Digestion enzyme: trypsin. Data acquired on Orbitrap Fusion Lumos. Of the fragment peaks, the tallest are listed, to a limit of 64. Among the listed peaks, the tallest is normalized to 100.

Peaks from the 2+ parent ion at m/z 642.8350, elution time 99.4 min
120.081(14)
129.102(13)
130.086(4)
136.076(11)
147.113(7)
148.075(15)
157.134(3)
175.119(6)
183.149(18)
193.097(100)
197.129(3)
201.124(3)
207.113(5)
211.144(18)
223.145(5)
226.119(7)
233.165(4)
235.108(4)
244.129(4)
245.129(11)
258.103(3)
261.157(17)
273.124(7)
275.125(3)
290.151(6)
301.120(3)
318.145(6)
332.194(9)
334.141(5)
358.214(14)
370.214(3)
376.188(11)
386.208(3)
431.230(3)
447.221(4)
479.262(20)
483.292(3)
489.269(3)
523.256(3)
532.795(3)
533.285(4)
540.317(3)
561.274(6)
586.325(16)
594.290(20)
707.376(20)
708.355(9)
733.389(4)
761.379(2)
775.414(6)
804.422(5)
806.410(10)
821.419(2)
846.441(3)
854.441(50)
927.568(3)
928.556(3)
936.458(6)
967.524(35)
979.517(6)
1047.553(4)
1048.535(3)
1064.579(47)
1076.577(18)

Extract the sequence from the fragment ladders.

With a charge of 2+, the precursor at m/z 642.8350 amounts to 1283.655 Da as a neutral molecule.

y series read C-terminus first; origin at water plus a proton (19.018):
y1 147.113: +128.095 = K
y2 261.157: +114.044 = N
y3 332.194: +71.037 = A
y4 479.262: +147.068 = F
y5 594.290: +115.028 = D
y6 707.376: +113.086 = L/I
y7 854.441: +147.065 = F
y8 967.524: +113.083 = L/I
y9 1064.579: +97.055 = P
From the last y ion to the intact peptide (MH+): 220.08 = Y with the terminal +57.02

b ions read from the N-terminal end; the starting point is a proton (1.007):
b2 318.145: +317.138 = a gap that could be M + W
b3 431.230: +113.085 = L/I
b 806.410: +375.180 = an open gap

Peptide: [+57.0215]-YPLFLDFANK | calculated mass: 1283.655 Da. The ladders do not distinguish L from I.

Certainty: fairly high, 85%
Marked peaks:
120.081	imm(F)
129.102	y1-H2O
130.086	y1-NH3
136.076	imm(Y)
147.113	y1
183.149	internal-PL-CO
193.097	a1
211.144	internal-PL
244.129	y2-NH3
261.157	y2
290.151	a2
318.145	b2
332.194	y3
334.141	internal-DFA
358.214	internal-PLF
376.188	internal-FLD
431.230	b3
479.262	y4
489.269	internal-LFLD
523.256	internal-FLDF
532.795	y9++
586.325	internal-PLFLD
594.290	y5
707.376	y6
733.389	internal-PLFLDF
806.410	b6
854.441	y7
967.524	y8
1047.553	y9-NH3
1064.579	y9